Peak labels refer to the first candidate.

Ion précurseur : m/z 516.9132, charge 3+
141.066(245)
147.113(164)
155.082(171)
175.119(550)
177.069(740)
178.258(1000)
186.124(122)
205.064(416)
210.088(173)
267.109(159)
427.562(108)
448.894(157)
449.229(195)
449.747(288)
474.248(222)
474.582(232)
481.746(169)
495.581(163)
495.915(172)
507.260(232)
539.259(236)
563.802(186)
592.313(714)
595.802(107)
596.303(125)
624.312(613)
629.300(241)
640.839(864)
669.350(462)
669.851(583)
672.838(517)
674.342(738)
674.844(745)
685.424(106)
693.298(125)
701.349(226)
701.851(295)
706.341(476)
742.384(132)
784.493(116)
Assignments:
175.12 y1 +R
693.30 y7
481.75 y9++ +RL
539.26 y10++ +D
595.80 y11++ +I
624.31 y12++ +G
672.84 y13++ +P
448.89 y13+++
701.35 y14++ +G
205.06 b2 +M[Oxidation]G
629.30 y7-CH4SO
742.38 y8-CH4SO
449.75 y9-CH4SO++
507.26 y10-CH4SO++
563.80 y11-CH4SO++
592.31 y12-CH4SO++
640.84 y13-CH4SO++
669.35 y14-CH4SO++
141.07 b2-CH4SO
177.07 a2
495.58 p-CH4SO+++
449.23 y13+++ isotope
495.92 p-CH4SO+++ isotope
596.30 y11++ isotope
669.85 y14-CH4SO++ isotope
701.85 y14++ isotope
Peptide: M[Oxidation]GPGIDRLGGAGM[Oxidation]ER - high
Modified residues: oxidation on M1 and oxidation on M13
Molecular formula: C61H105N21O22S2
Theoretical neutral mass: 1547.7184 Da
Mass error: -0.4 ppm
Share of listed intensity explained: 66%
From protein: Heterogeneous nuclear ribonucleoprotein M (HNRNPM, P52272)
Residues: 404-418

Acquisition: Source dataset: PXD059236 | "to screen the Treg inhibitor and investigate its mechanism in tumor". Biological source: Homo sapiens. 293T-RUNX1-Clu-Myc cells pretreated with MG132 (5 µM, 1 h), then Lac for 6 h; anti-RUNX1 or IgG immunoprecipitation, SDS-PAGE with silver staining, gel strips cut into 2 mm slices, in-gel digestion; Orbitrap Fusion Lumos LC-MS/MS. Sample details: strain: HEK293T expressing RUNX1-Clu-Myc; genotype: overexpression of RUNX1-Clu-Myc; treatment: MG132 then Lanatoside C; dose: MG132 5 µM; time: MG132 1 h, then Lanatoside C 6 h. Protease: trypsin. Fragmentation by HCD; spectra measured on Orbitrap Fusion Lumos.